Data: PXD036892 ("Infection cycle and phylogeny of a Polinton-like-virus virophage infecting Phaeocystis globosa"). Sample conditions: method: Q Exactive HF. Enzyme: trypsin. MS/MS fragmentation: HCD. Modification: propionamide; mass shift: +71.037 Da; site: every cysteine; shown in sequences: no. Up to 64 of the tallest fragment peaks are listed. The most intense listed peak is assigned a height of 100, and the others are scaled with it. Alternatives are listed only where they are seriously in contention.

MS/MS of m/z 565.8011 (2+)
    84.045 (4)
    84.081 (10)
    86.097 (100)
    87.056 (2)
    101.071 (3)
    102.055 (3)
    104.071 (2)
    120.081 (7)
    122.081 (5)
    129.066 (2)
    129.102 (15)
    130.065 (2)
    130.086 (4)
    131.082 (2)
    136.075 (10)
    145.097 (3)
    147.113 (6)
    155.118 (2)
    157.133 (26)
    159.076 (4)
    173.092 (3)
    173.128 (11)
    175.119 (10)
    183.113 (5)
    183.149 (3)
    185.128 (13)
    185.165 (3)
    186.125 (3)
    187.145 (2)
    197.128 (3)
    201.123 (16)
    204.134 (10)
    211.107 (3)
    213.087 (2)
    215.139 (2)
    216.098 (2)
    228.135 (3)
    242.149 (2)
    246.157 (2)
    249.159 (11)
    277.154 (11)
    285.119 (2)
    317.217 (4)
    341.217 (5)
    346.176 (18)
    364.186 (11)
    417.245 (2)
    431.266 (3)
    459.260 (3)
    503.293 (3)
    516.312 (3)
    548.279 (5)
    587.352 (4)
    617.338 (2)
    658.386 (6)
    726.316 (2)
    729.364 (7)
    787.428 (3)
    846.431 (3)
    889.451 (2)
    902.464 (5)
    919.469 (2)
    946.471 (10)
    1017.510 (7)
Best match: IAGGNTNWIGK (prob. 99%)
Mods: none
Formula: C50H79N15O15
Theoretical neutral mass: 1129.5880 Da
Precursor error: -0.3 ppm
Explained intensity: 51%
Bonds covered: 8 of 10
Protein match: 15-cis-phytoene desaturase, chloroplastic/chromoplastic (PANT1444_LOCUS20777, A0A7S0NFU5)
Residues: 297-307
Precursor neutral mass: 1129.588 Da
Annotated peaks:
mz,ion
147.113,y1
204.134,y2
317.217,y3
503.293,y4
617.338,y5
889.451,y8
946.471,y9
1017.510,y10
185.128,b2
242.149,b3
129.102,y1-H2O
130.086,y1-NH3
186.125,y2-H2O
157.133,a2
101.071,internal AG-CO
129.066,internal AG
216.098,internal NT
84.081,imm. K-NH3
86.097,imm. L/I
87.056,imm. N